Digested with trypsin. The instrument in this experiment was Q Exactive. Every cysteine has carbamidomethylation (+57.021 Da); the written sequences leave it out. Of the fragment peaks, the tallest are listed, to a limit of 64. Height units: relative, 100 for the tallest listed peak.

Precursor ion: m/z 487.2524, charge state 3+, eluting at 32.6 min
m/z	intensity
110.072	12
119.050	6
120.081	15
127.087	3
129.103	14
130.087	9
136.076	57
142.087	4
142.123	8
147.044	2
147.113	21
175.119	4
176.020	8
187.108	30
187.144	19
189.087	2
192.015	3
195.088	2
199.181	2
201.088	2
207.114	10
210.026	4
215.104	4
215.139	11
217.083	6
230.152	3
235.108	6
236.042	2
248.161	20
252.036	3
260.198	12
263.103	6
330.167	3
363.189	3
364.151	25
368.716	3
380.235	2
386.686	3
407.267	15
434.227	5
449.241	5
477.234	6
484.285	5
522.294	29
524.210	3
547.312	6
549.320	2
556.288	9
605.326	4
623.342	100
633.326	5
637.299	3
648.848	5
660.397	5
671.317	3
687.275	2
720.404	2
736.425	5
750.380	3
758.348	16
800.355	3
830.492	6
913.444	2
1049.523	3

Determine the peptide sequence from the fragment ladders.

The neutral mass calculated from the precursor m/z 487.2524 and charge 3+ is 1458.735 Da.

Starting from water plus a proton (19.018), the y series reads from the C-terminus:
y1 147.113: +128.095 = K
y2 248.161: +101.048 = T
y3 363.189: +115.028 = D
y4 434.227: +71.038 = A
y5 547.312: +113.085 = L/I
y6 660.397: +113.085 = L/I
y8 830.492: +170.095 = a gap that could be A + V, or G + L/I
Gap between the last y ion and the whole peptide (MH+): 629.25 = unidentified residues

Series: b; read from: N-terminus; start: a proton (1.007):
b2 235.108: +234.101 = a gap that could be A + Y, or F + S, or H + P
b3 364.151: +129.043 = E
b? 687.275: +323.124 = a gap that could be H + W
b? 800.355: +113.080 = L/I
b? 913.444: +113.089 = L/I

b 364.151 plus y 830.492 differs from the neutral mass plus two protons by 266.11 = a gap that could be E + H
b 687.275 plus y 830.492 differs from the neutral mass plus two protons by 57.02 = G

Putting the steps together: (234.101 Da)E(266.11 Da)GLLLADTK. This is not a full sequence. Mass does not tell L from I, so L stands for either.

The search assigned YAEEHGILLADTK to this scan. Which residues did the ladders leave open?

YA weighs 234.100, for the gap of 234.101.
EH weighs 266.102, for the gap of 266.11.
The peptide's calculated mass is 1458.735 Da.

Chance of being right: 99%
Peak assignments: y1 (147.11) | y2 (248.16) | y3 (363.19) | y4 (434.23) | y5 (547.31) | y6 (660.40) | y8 (830.49) | y9^2+ (484.29) | y12^2+ (648.85) | b2 (235.11) | b3 (364.15) | b6 (687.28) | b7 (800.36) | b8 (913.44) | y1-H2O (129.10) | y1-NH3 (130.09) | y2-H2O (230.15) | a2 (207.11) | H immonium (110.07) | Y immonium (136.08)